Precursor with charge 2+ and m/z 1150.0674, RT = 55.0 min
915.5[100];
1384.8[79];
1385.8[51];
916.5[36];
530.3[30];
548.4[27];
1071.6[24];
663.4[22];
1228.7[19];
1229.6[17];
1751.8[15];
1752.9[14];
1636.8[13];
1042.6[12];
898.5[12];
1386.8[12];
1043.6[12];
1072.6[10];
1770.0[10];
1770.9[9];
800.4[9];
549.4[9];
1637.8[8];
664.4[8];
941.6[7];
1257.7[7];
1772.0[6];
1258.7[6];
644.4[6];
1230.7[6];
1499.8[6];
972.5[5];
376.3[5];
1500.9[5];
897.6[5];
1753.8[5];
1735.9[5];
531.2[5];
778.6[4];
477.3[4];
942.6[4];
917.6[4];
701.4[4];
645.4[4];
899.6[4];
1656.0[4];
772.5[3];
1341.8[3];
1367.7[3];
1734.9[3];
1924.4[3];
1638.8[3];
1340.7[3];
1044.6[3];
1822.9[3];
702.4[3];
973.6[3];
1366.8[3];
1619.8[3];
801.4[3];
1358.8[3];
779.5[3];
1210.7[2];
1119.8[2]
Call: [+229.1629]-ANDNGVDGVWTYDDATK[+229.1629] (confidence 0.99)
Modified residues: a TMT 6/10/11-plex tag on the N-terminus and a TMT 6/10/11-plex tag on K17 | Theoretical neutral mass: 2298.1170 Da | Precursor error: +1.4 ppm | Explained intensity: 88% | Backbone bonds with an ion: 14 of 16 | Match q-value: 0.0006 | Precursor neutral mass: 2298.120 Da | Stretches of unproven order: A1-D3
Fragment assignments: 915.5 b7, 1384.8 y10, 1385.8 y10 isotope, 916.5 b7 isotope, 530.3 b3, 548.4 y3, 1071.6 b9, 663.4 y4, 1228.7 y8, 1229.6 y8 isotope, 1751.8 b14, 1636.8 b13, 1042.6 y7, 898.5 b7-NH3, 1072.6 b9 isotope, 1770.0 y14, 1770.9 y14 isotope, 800.4 b6, 549.4 y3 isotope, 1637.8 b13 isotope, 941.6 y6, 1257.7 b10, 1258.7 b10 isotope, 644.4 b4, 1499.8 y11, 972.5 b8, 376.3 y1, 1500.9 y11 isotope, 897.6 b7-H2O, 531.2 b3 isotope, 778.6 y5, 477.3 y2, 942.6 y6 isotope, 701.4 b5, 899.6 b7-NH3 isotope, 1656.0 y13, 772.5 a6, 1341.8 b11-NH3, 1367.7 y10-NH3, 1734.9 b14-NH3, 1340.7 b11-H2O, 1822.9 b15, 973.6 b8 isotope, 1366.8 y10-H2O, 1619.8 b13-NH3, 801.4 b6 isotope, 1358.8 b11, 779.5 y5 isotope, 1210.7 y8-H2O

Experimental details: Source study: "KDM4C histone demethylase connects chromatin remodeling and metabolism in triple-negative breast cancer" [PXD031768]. The sample was sourced from Homo sapiens. Sample conditions: extract: KDM4C chromatin immunoprecipitation (RIME). Cleavage enzyme: trypsin. Tandem mass spectra were obtained on LTQ Orbitrap Velos by means of CID fragmentation. Fragments were measured at unit resolution, so match them within 0.5 m/z.